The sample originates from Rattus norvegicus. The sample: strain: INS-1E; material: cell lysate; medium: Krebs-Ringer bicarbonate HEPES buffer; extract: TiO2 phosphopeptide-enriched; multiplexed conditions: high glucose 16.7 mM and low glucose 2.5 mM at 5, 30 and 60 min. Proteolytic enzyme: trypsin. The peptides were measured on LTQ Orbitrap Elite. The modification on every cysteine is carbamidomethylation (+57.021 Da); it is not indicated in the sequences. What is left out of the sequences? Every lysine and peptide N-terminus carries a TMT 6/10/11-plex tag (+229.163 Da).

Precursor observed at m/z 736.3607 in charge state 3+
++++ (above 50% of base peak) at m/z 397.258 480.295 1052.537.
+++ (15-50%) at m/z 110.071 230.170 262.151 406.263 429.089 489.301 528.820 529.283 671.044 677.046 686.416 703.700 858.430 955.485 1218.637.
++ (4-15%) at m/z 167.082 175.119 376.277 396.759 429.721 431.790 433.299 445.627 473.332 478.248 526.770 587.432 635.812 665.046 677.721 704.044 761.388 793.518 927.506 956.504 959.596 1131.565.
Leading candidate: KHS[+79.9663]PS[+79.9663]PPPPTATESR [99%]
Modifications: phosphorylation on S3 and phosphorylation on S5
Monoisotopic mass: 2206.0590 Da
Mass error: +0.6 ppm
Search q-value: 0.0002
Identified fragments: 110.07 (imm H); 175.12 (y1); 230.17 (cleaved tag); 262.15 (y2); 397.26 (b3-H3PO4²⁺); 429.72 (y8²⁺); 478.25 (y9²⁺); 526.77 (y10²⁺); 529.28 (b5-H3PO4²⁺); 587.43 (b1); 703.70 (p-H3PO4³⁺); 761.39 (y7); 793.52 (b3-H3PO4); 858.43 (y8); 955.49 (y9); 1052.54 (y10)